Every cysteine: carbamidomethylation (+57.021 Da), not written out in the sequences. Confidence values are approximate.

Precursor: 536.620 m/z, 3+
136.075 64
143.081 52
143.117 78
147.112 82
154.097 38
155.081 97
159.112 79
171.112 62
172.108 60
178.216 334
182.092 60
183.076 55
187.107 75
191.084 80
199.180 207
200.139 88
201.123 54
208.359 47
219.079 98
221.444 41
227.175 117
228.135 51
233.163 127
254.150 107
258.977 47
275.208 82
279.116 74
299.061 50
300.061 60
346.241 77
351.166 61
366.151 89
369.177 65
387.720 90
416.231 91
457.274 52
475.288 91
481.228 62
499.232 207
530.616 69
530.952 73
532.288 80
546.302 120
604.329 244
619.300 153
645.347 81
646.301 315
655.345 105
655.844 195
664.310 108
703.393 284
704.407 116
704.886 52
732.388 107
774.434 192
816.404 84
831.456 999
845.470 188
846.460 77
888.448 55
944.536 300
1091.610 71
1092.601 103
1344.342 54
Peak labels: 143.117 -> int(AV-CO) | 147.112 -> y_1+ | 159.112 -> int(VS-CO) | 171.112 -> int(AV) | 172.108 -> a_2+ | 182.092 -> b_2-H2O+ | 183.076 -> b_2-NH3+ | 187.107 -> int(VS) | 191.084 -> int(SM-CO) | 200.139 -> int(AK) | 219.079 -> int(SM) | 228.135 -> int(GAV) | 275.208 -> y_2+ | 279.116 -> int(MF) | 346.241 -> y_3+ | 369.177 -> b_4-NH3+ | 387.720 -> y_7++ | 416.231 -> y_8++ | 457.274 -> y_4-H2O+ | 475.288 -> y_4+ | 499.232 -> b_5-H2O+ | 530.616 -> precursor-H2O+++ | 530.952 -> precursor-NH3+++ | 546.302 -> y_10++ | 604.329 -> y_5+ | 646.301 -> b_6-H2O+ | 655.345 -> y_12++ | 664.310 -> b_6+ | 703.393 -> y_6+ | 704.886 -> y_13++ | 774.434 -> y_7+ | 816.404 -> b_8-H2O+ | 831.456 -> y_8+ | 944.536 -> y_9+ | 1091.610 -> y_10+
Call: QAVSMFLGAVEEAKK [99%]
Modifications: none; Elemental formula: C71H118N18O22S; Intensity explained: 62%; Protein: Alpha-aminoadipic semialdehyde dehydrogenase (ALDH7A1, P49419); Precursor neutral mass: 1606.838 Da; Residues the ladder does not order: Q1-A2, S4-M5

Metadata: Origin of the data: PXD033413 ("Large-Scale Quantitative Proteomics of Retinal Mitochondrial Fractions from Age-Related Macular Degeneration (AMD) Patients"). Organism(s): Homo sapiens. Sample conditions: material: retinal pigment epithelium, organelle-enriched fraction; clinical group: early AMD (Minnesota Grading System stage 2). The proteins had been digested by trypsin. Which instrument? Orbitrap Fusion Lumos.